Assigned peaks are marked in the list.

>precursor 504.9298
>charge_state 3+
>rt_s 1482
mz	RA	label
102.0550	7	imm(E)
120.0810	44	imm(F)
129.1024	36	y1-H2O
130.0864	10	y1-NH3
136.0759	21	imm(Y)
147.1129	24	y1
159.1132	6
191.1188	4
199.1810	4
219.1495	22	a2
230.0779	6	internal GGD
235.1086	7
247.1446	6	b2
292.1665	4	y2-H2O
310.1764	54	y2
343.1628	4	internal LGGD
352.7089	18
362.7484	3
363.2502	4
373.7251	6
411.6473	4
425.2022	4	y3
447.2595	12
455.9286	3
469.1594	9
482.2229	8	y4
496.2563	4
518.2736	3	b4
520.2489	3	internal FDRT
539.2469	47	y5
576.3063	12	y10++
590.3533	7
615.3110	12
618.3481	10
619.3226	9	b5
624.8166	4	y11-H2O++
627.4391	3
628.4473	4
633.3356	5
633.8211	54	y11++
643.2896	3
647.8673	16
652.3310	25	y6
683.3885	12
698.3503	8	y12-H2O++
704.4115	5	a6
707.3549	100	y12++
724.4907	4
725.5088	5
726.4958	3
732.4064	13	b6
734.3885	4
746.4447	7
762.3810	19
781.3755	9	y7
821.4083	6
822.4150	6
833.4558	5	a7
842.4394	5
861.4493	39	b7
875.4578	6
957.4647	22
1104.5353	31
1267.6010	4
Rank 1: VFDRTLELGGDYK - near certain
PTMs: none; Calculated mass: 1511.7620 Da; Intensity explained: 68%; Protein: Ornithine cyclodeaminase (MMP1218, Q6LXX7); Organism: Methanococcus maripaludis; Residues whose order the peaks leave open: none

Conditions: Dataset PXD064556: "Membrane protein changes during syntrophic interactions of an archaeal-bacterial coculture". Species listed for the study: Nitratidesulfovibrio vulgaris str. Hildenborough and Methanococcus maripaludis S2. Sample details: treatment: monoculture; material: whole cells; medium: CCMA medium, anaerobic, 37 °C; time: stationary phase. The proteins were cleaved with trypsin. Acquisition: HCD on Orbitrap Exploris 480.